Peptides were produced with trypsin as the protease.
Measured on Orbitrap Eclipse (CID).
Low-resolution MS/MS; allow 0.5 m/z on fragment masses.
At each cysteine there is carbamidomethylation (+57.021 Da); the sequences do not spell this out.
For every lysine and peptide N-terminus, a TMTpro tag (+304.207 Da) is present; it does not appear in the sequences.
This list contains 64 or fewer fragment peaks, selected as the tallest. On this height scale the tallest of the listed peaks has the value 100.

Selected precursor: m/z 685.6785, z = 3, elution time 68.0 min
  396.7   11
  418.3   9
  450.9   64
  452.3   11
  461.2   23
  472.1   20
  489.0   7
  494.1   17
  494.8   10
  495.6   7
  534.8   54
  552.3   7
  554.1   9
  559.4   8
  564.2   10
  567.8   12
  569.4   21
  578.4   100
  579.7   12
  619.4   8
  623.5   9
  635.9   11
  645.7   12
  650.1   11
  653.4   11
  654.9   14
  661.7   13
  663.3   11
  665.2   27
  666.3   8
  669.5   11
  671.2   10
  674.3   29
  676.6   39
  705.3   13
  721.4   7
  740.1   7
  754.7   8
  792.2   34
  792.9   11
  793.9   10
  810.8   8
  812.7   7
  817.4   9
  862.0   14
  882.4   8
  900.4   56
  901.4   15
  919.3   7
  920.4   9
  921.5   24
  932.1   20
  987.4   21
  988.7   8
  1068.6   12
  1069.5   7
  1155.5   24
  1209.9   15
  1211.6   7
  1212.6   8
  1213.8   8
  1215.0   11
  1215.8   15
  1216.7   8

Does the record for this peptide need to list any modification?
No.

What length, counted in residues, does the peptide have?
Peptide length = 16 residues.

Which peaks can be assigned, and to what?
472.1 [y4] | 674.3 [y6 +DS] | 900.4 [y8 +PE] | 450.9 [y8++] | 987.4 [y9 +S] | 494.1 [y9++] | 567.8 [y10++ +F] | 721.4 [b4] | 921.5 [b6 +AE] | 1068.6 [b7 +F] | 534.8 [b7++] | 1155.5 [b8 +S] | 578.4 [b8++] | 882.4 [y8-H2O] | 569.4 [b8-H2O++] | 932.1 [b15-H2O++] | 792.2 [b12++ or b5] | 901.4 [y8 isotope] | 1069.5 [b7 isotope]

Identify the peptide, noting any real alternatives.
VSTEAEFSPEDSPSIR 0.99

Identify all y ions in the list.
y4, y6, y8, y9 and y10.

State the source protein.
Phosphoinositide 3-kinase adapter protein 1 (Pik3ap1, Q9EQ32), residues 207 to 222.

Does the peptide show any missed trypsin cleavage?
Zero.